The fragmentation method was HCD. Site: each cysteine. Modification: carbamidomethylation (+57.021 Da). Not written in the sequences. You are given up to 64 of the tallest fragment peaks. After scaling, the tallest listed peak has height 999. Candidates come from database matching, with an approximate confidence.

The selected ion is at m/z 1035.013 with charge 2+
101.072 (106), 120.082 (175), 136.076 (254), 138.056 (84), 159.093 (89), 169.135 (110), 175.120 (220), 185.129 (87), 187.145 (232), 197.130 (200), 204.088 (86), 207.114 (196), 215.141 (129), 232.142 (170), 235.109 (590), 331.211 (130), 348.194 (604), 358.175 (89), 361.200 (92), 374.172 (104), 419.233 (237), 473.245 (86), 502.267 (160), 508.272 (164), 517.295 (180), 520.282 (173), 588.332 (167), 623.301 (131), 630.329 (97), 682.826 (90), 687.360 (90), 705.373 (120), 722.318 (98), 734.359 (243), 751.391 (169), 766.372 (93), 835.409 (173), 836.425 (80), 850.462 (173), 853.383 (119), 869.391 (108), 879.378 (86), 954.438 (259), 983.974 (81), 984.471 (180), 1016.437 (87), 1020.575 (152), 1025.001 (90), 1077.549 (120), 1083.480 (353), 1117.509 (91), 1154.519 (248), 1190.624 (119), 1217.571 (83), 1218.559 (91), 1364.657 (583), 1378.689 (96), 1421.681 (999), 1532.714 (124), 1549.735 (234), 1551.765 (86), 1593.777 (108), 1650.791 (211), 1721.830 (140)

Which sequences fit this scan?
AYIATQGPLAETTEDFWR, 0.90

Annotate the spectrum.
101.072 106 immonium Q
120.082 175 immonium F
136.076 254 immonium Y
138.056 84 ?
159.093 89 immonium W
169.135 110 ?
175.120 220 y1
185.129 87 internal IA
187.145 232 ?
197.130 200 ?
204.088 86 ?
207.114 196 a2
215.141 129 ?
232.142 170 ?
235.109 590 b2
331.211 130 ?
348.194 604 b3
358.175 89 internal ATQG
361.200 92 y2
374.172 104 ?
419.233 237 b4
473.245 86 ?
502.267 160 b5-18
508.272 164 y3
517.295 180 ?
520.282 173 b5
588.332 167 ?
623.301 131 y4
630.329 97 b6-18
682.826 90 y11(2+)
687.360 90 b7-18
705.373 120 ?
722.318 98 ?
734.359 243 ?
751.391 169 ?
766.372 93 y13-18(2+)
835.409 173 ?
836.425 80 ?
850.462 173 ?
853.383 119 y6
869.391 108 ?
879.378 86 ?
954.438 259 y7
983.974 81 ?
984.471 180 ?
1016.437 87 ?
1020.575 152 ?
1025.001 90 ?
1077.549 120 ?
1083.480 353 y8
1117.509 91 ?
1154.519 248 y9
1190.624 119 ?
1217.571 83 ?
1218.559 91 ?
1364.657 583 y11
1378.689 96 ?
1421.681 999 y12
1532.714 124 y13-17
1549.735 234 y13
1551.765 86 ?
1593.777 108 ?
1650.791 211 y14
1721.830 140 y15

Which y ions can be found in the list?
y1, y2, y3, y4, y6, y7, y8, y9, y11, y12, y13, y14 and y15.

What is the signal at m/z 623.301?
m/z: 623.301 | Ion: y4 | Description: the last 4 residues (DFWR), charge 1+

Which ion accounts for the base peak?
m/z 1421.681 represents y12, namely the last 12 residues (GPLAETTEDFWR), charge 1+.